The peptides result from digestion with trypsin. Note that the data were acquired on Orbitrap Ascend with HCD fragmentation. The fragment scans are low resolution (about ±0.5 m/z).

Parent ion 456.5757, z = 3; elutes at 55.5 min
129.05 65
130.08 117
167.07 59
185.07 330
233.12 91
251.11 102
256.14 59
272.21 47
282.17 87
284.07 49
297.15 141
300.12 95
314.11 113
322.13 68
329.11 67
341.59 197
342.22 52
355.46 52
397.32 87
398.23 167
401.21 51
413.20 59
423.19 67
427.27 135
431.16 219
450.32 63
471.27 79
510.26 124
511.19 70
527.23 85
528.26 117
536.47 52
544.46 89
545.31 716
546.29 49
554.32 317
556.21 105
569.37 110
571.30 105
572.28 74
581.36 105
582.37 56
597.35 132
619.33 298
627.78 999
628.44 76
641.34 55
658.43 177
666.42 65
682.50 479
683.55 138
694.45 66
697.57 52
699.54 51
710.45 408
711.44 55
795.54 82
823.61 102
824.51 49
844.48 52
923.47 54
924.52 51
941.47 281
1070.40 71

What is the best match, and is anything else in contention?
LFR(+10)PWLNMDR(+10)
Assignment confidence: 99%
Competing matches: none

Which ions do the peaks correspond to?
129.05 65 ?
130.08 117 ?
167.07 59 y1-H2O
185.07 330 y1
233.12 91 a2
251.11 102 ?
256.14 59 ?
272.21 47 ?
282.17 87 y2-H2O
284.07 49 ?
297.15 141 ?
300.12 95 y2
314.11 113 ?
322.13 68 ?
329.11 67 ?
341.59 197 ?
342.22 52 ?
355.46 52 ?
397.32 87 ?
398.23 167 ?
401.21 51 ?
413.20 59 ?
423.19 67 ?
427.27 135 b3
431.16 219 y3
450.32 63 ?
471.27 79 y7(2+)
510.26 124 ?
511.19 70 ?
527.23 85 y4-H2O
528.26 117 y4-NH3
536.47 52 ?
544.46 89 ?
545.31 716 y4
546.29 49 y4 M+1
554.32 317 y8(2+)
556.21 105 ?
569.37 110 ?
571.30 105 ?
572.28 74 ?
581.36 105 ?
582.37 56 ?
597.35 132 ?
619.33 298 ?
627.78 999 y9(2+)
628.44 76 ?
641.34 55 y5-NH3
658.43 177 y5
666.42 65 ?
682.50 479 ?
683.55 138 ?
694.45 66 ?
697.57 52 ?
699.54 51 ?
710.45 408 b5
711.44 55 b5 M+1
795.54 82 ?
823.61 102 b6
824.51 49 b6 M+1
844.48 52 y6
923.47 54 y7-H2O
924.52 51 ?
941.47 281 y7
1070.40 71 ?

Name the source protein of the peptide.
Branched-chain-amino-acid aminotransferase, mitochondrial (BCAT2, O15382), residues 117 to 126.

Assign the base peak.
The ion at m/z 627.78 is y9(2+), corresponding to the last 9 residues (FRPWLNMDR), charge 2+.

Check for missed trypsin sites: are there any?
None were missed.